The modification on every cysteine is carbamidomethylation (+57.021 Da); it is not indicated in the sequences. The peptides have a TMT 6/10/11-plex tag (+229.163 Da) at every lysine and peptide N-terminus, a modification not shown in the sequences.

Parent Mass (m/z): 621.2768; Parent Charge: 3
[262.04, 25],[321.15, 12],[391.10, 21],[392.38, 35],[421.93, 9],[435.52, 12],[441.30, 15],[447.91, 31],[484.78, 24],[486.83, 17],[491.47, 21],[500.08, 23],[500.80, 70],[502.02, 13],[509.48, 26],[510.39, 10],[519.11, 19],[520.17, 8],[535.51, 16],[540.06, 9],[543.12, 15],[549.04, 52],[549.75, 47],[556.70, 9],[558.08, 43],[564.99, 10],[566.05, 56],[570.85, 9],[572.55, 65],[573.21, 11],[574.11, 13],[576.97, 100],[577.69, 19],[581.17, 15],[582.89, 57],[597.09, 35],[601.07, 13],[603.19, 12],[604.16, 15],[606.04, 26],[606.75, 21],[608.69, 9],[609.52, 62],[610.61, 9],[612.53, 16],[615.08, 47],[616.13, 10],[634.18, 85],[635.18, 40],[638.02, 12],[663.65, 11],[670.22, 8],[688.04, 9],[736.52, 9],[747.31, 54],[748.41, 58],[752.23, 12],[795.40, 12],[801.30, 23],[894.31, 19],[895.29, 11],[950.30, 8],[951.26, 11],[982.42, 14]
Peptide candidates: {"GSES[Phospho]PNSFLDQESR": "likely", "GS[Phospho]ESPNSFLDQESR": "unlikely"}
These differ only in where the modification sits.
Precursor neutral mass: 1860.809 Da
Matched peaks under the best match: 262.04 is y2 | 391.10 is y3 | 519.11 is y4 | 634.18 is y5 | 747.31 is y6 | 894.31 is y7 | 447.91 is y7²⁺ | 491.47 is y8²⁺ | 597.09 is y10²⁺ | 670.22 is b4 | 484.78 is b7²⁺ | 558.08 is b8²⁺ | 736.52 is b11²⁺ | 509.48 is b8-H3PO4²⁺ | 566.05 is b9-H3PO4²⁺ | 795.40 is b13-H3PO4²⁺ | 520.17 is y4+i | 635.18 is y5+i | 895.29 is y7+i

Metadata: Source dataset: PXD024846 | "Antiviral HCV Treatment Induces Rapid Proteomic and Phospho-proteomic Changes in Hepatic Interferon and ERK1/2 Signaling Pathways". Organism: Homo sapiens. Sample conditions: material: liver biopsy; clinical group: chronic hepatitis C virus infection; treatment: before and after direct-acting antiviral therapy mixed in TMT plex. The instrument was Orbitrap Fusion. Expect fragment mass errors of up to 0.5 m/z.